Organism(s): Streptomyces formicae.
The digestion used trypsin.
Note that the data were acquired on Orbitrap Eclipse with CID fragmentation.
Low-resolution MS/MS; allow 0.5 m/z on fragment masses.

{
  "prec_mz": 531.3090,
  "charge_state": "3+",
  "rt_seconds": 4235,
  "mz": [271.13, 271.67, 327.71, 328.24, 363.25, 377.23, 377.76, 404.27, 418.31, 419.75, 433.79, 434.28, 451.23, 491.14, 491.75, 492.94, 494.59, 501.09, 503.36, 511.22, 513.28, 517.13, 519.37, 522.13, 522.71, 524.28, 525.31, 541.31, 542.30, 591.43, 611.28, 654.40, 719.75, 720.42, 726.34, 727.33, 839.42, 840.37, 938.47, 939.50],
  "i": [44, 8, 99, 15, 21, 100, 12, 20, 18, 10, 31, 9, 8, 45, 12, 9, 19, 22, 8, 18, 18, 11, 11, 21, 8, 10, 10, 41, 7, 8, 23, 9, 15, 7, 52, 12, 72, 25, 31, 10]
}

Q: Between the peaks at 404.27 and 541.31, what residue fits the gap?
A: With a residue mass of 137.06, histidine (H) matches the gap of 137.04.

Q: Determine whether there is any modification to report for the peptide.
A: Yes, as follows: a TMTpro tag on the N-terminus.

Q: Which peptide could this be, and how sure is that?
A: (+304.21)-VHLVIDSYVSR - very high, 99%

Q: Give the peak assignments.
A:
524.28 y4+
611.28 y5+
726.34 y6+
839.42 y7+
938.47 y8+
404.27 b1+
541.31 b2+
271.13 b2++
654.40 b3+
327.71 b3++
377.23 b4++
433.79 b5++
491.14 b6++
513.28 a2+
525.31 p-H2O+++
542.30 b2+ M+1
727.33 y6+ M+1
840.37 y7+ M+1
939.50 y8+ M+1

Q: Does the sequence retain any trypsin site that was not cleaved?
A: Count: 0.

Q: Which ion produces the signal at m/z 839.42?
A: m/z 839.42 is labelled y7+, which refers to the last 7 residues (IDSYVSR), charge 1+.

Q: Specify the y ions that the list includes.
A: y4, y5, y6, y7 and y8.